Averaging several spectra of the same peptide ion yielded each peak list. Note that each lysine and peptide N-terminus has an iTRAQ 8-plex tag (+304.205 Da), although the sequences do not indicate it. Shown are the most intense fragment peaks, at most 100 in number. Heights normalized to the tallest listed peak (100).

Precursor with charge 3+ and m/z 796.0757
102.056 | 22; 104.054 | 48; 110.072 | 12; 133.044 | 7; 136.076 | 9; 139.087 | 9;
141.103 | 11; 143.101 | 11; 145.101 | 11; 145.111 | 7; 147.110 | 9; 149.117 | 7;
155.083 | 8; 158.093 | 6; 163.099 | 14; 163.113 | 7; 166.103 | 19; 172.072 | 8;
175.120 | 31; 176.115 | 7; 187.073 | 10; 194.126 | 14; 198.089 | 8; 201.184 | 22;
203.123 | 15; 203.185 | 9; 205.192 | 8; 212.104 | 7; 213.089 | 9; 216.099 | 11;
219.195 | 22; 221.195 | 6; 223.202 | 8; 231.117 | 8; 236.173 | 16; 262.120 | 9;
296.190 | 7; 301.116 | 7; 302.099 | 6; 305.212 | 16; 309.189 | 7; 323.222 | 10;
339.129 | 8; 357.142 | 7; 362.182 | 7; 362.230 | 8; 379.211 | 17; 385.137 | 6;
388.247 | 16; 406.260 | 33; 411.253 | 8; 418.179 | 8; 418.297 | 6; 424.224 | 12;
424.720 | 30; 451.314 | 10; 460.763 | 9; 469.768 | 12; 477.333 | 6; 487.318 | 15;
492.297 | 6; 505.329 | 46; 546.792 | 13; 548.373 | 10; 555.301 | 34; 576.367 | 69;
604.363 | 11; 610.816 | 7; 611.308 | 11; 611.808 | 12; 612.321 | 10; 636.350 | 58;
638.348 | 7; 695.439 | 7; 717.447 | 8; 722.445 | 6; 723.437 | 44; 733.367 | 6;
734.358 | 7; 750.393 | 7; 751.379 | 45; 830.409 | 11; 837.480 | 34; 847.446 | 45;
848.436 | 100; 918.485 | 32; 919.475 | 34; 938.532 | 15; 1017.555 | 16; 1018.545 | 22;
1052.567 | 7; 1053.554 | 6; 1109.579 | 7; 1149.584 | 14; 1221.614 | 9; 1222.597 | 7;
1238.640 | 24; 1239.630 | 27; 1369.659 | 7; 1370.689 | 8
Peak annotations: E immonium = 102.056, M immonium = 104.054, y1-NH3 = 158.093, y1 = 175.120, internal-NGE = 301.116, tag ion = 305.212, y3-NH3 = 362.182, y3 = 379.211, b1 = 406.260, y8²⁺ = 424.224, a2 = 477.333, b2-H2O = 487.318, y4 = 492.297, b2 = 505.329, a3 = 548.373, b3 = 576.367, y6 = 636.350, a4 = 695.439, b4 = 723.437, y7-NH3 = 733.367, y7 = 750.393, y8-NH3 = 830.409, b5 = 837.480, y8 = 847.446, y9 = 918.485, y9 isotope = 919.475, b6 = 938.532, y10 = 1017.555, b7 = 1052.567, b7 isotope = 1053.554, b8 = 1109.579, b9-NH3 = 1221.614, b9-NH3 isotope = 1222.597, b9 = 1238.640, b9 isotope = 1239.630, b10 = 1369.659
Shortlist:
1. TVAFNTNGEMVAPNGSIGFR, confident
Modifications: only the fixed ones | Calculated monoisotopic mass: 2385.2054 Da | Cleavages seen: 17 of 19 | From protein: Respiratory nitrate reductase 1 alpha chain (narG, P09152) | Protein's organism: Escherichia coli | Residues whose order the peaks leave open: G15-S16, G18-F19

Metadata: The sample was obtained from Escherichia coli. Spectra were acquired by HCD fragmentation.